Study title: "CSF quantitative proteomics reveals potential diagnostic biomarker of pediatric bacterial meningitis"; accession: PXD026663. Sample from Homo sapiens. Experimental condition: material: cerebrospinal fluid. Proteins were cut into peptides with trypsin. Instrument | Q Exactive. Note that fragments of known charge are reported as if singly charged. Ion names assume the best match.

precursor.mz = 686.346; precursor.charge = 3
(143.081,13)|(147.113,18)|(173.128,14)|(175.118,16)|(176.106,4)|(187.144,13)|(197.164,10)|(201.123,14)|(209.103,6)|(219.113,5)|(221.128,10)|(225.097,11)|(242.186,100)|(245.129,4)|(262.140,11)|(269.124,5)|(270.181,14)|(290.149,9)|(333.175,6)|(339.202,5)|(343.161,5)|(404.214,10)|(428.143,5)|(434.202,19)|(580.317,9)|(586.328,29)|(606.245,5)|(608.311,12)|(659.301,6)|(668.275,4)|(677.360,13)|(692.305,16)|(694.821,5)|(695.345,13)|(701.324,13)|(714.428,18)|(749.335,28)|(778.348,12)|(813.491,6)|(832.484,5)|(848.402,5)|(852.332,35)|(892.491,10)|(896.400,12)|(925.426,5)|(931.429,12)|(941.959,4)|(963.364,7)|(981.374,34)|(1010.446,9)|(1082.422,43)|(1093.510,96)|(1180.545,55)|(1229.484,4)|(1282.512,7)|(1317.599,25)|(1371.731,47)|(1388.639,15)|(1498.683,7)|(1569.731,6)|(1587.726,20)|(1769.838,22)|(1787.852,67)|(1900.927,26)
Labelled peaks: y1 175.118, y6 778.348, y7 925.426, y9 1093.510, y10 1180.545, y11 1317.599, y11^2+ 659.301, y12 1388.639, y12^2+ 694.821, y14 1587.726, y16 1787.852, y17 1900.927, b2 270.181, b17^2+ 941.959, y13-H2O 1498.683, y14-H2O 1569.731, y16-H2O 1769.838, b3-H2O 339.202, a2 242.186, LS-CO internal 173.128, LS internal 201.123, AH internal 209.103, AF internal 219.113, HS internal 225.097
Matches:
1. [Carbamidomethyl]-VLSIAQAHSPAFSC[Carbamidomethyl]EQVR | likely
Neutral mass: 2056.016 Da